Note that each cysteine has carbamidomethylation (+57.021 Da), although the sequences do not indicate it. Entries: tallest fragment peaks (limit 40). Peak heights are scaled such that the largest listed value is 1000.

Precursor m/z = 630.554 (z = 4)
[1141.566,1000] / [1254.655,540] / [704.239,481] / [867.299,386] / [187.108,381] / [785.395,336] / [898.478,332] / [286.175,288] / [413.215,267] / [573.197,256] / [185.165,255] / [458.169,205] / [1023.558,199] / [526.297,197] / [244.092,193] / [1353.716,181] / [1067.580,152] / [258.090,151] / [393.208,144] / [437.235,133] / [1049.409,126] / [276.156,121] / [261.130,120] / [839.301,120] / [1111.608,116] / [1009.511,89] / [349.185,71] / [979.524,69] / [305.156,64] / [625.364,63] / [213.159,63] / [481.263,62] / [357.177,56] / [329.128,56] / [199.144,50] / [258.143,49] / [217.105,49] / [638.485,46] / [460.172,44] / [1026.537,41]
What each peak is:
y2 +EK: 276.156
y3 +H: 413.215
y4 +L: 526.297
y5 +V: 625.364
y6 +C: 785.395
y6 2+: 393.208
y7 +L: 898.478
y8 +Q: 1026.537
y9 +N[+0.9840]: 1141.566
y10 +L: 1254.655
y11 +V: 1353.716
b4: 460.172
b6 +ED: 704.239
b7 +Y: 867.299
y2-H2O: 258.143
y8-NH3: 1009.511
b9-H2O: 1049.409
a7: 839.301
VL-CO internal: 185.165
SV internal: 187.108
VV internal: 199.144
VL internal: 213.159
N[+0.9840]Q internal: 244.092
PC internal: 258.090
SVV internal: 286.175
PCA internal: 329.128
LN[+0.9840]Q internal: 357.177
PCAE internal: 458.169
PCAED internal: 573.197
Call: MPCAEDYLSVVLN[+0.9840]QLCVLHEK
How sure: 0.98
PTMs: deamidation on N13 | Molecular formula: C109H175N27O35S3 | Calculated mass: 2518.1906 Da | Explained intensity: 86% | Measured neutral mass: 2518.187 Da | Stretches of unproven order: M1-A4, E5-D6, L8-V10, E20-K21

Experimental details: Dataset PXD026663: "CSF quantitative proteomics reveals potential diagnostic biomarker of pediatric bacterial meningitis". The sample derives from Homo sapiens. Sample conditions: material: cerebrospinal fluid. Digestion enzyme: trypsin. What were the spectra measured on? Q Exactive. Fragments with a clear isotope pattern were recalculated as singly charged ions.